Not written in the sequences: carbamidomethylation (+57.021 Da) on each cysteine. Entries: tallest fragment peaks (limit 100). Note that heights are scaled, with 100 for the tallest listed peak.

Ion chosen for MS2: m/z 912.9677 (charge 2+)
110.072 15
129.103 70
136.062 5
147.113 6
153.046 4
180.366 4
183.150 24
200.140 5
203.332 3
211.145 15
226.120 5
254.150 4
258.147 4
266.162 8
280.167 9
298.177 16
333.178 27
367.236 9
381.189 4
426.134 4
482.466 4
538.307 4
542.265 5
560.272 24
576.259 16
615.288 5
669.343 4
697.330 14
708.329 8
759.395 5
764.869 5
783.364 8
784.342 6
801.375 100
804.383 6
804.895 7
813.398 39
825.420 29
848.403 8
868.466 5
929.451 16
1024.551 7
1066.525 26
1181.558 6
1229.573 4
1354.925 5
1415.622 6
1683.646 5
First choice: AKPLSFDHKPQNEGEK
Posterior probability: 99%
Modifications: none | Calculated monoisotopic mass: 1823.9166 Da | Mass error: +2.3 ppm | Explained intensity: 81% | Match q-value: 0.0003 | Source protein: Protein phosphatase 2C homolog 2 (NCU04600, V5INS2) | Position in protein: 156-171 | Residues the ladder does not order: A1-K2, S5-F6, P10-Q11, N12-E13, G14-E15
Marked peaks: y7 = 801.375; y1-H2O = 129.103; y14²⁺ = 813.398; y3 = 333.178; y9 = 1066.525; int(PL-CO) = 183.150; int(PLSFD) = 560.272; int(PLS) = 298.177; y8 = 929.451; y5 = 576.259; int(PL) = 211.145; imm. H = 110.072; int(PLSFDH) = 697.330; b3-NH3 = 280.167; y12²⁺ = 708.329; int(HK) = 266.162; y7-H2O = 783.364; b9 = 1024.551; y14-NH3²⁺ = 804.895; y1 = 147.113; y14-H2O²⁺ = 804.383; y7-NH3 = 784.342; y10 = 1181.558; int(PQ) = 226.120; b2 = 200.140; b7 = 759.395; y13²⁺ = 764.869; y2-H2O = 258.147; int(DHK) = 381.189

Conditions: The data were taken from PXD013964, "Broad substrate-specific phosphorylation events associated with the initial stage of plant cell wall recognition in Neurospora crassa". organism=Neurospora crassa. The digest was prepared with trypsin. The mass spectrometer was Q Exactive.